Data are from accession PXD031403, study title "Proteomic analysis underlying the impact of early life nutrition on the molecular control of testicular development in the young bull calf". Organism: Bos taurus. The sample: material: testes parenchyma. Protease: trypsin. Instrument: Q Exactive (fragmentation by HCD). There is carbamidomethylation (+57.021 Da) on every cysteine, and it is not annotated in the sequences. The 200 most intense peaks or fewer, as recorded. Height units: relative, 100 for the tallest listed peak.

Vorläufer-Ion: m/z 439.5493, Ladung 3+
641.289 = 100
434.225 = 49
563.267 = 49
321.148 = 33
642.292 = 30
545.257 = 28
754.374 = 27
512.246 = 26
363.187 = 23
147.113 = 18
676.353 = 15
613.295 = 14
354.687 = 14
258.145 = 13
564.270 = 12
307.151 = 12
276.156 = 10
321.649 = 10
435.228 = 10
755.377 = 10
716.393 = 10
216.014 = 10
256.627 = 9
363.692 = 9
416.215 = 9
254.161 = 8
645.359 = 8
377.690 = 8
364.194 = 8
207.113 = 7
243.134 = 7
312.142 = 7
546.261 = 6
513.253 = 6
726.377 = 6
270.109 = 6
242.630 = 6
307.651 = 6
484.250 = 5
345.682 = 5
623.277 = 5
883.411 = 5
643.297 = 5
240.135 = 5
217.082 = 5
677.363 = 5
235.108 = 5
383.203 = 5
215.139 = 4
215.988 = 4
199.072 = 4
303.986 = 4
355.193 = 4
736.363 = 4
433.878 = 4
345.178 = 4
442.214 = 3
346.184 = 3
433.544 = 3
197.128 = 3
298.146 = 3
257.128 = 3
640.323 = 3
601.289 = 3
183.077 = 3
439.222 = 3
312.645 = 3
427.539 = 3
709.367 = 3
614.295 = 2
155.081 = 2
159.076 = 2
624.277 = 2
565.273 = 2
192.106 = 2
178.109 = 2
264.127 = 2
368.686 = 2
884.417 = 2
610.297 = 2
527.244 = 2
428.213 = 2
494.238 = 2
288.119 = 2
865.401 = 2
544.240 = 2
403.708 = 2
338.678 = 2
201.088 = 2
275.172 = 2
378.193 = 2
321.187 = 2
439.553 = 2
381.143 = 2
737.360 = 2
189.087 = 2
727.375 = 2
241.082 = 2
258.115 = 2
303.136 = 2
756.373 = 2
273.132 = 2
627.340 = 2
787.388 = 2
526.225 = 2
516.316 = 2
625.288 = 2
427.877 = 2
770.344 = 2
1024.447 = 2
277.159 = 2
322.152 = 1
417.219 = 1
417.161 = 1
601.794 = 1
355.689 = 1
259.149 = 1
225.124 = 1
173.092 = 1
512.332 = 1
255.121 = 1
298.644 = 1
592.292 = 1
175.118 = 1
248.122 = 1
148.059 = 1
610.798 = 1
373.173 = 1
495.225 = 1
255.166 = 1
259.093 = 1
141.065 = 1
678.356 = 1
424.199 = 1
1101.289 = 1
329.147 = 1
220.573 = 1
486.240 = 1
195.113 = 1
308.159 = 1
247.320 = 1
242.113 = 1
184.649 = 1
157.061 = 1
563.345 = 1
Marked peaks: 147.113 [y1], 276.156 [y2], 363.187 [y3], 434.225 [y4], 563.267 [y5], 676.353 [y6], 338.678 [y6^2], 610.297 [y10^2], 254.161 [b2], 383.203 [b3], 192.106 [b3^2], 512.246 [b4], 256.627 [b4^2], 641.289 [b5], 321.148 [b5^2], 754.374 [b6], 377.690 [b6^2], 883.411 [b7], 442.214 [b7^2], 258.145 [y2-H2O], 345.178 [y3-H2O], 173.092 [y3-H2O^2], 416.215 [y4-H2O], 545.257 [y5-H2O], 273.132 [y5-H2O^2], 787.388 [y7-H2O], 601.289 [y10-H2O^2], 494.238 [b4-H2O], 623.277 [b5-H2O], 312.142 [b5-H2O^2], 736.363 [b6-H2O], 368.686 [b6-H2O^2], 865.401 [b7-H2O], 484.250 [a4], 613.295 [a5], 726.377 [a6], 433.544 [parent-H2O^3], 433.878 [parent-NH3^3], 439.553 [parent^3], 141.065 [internal AS-H2O], 159.076 [internal AS], 183.077 [internal EA-H2O], 189.087 [internal SE-CO], 199.072 [internal SE-H2O], 201.088 [internal EA], 215.139 [internal EL-CO], 217.082 [internal SE], 225.124 [internal EL-H2O], 241.082 [internal EE-H2O], 243.134 [internal EL], 259.093 [internal EE], 270.109 [internal EAS-H2O], 288.119 [internal EAS], 417.161 [internal EASE], 544.240 [internal REEE], 255.166 [b2 13C], 257.128 [b4^2 13C], 259.149 [y2-H2O 13C], 277.159 [y2 13C], 312.645 [b5-H2O^2 13C], 321.649 [b5^2 13C], 322.152 [b5^2 13C2], 364.194 [y3 13C], 378.193 [b6^2 13C], 417.219 [y4-H2O 13C], 435.228 [y4 13C], 513.253 [b4 13C], 546.261 [y5-H2O 13C], 564.270 [y5 13C], 565.273 [y5 13C2], 601.794 [y10-H2O^2 13C], 610.798 [y10^2 13C], 614.295 [a5 13C], 624.277 [b5-H2O 13C], 642.292 [b5 13C], 643.297 [b5 13C2], 677.363 [y6 13C], 727.375 [a6 13C], 737.360 [b6-H2O 13C], 755.377 [b6 13C], 884.417 [b7 13C]
Leading candidate: PREEELEASEK
Certainty: confident
Elemental formula: C54H89N15O23
Monoisotopic mass: 1315.6256 Da
Intensity explained: 78%
Protein: A-kinase anchoring protein 12 (AKAP12, A0A3Q1MSB2)
Residues: 305-315
Stretches of unproven order: none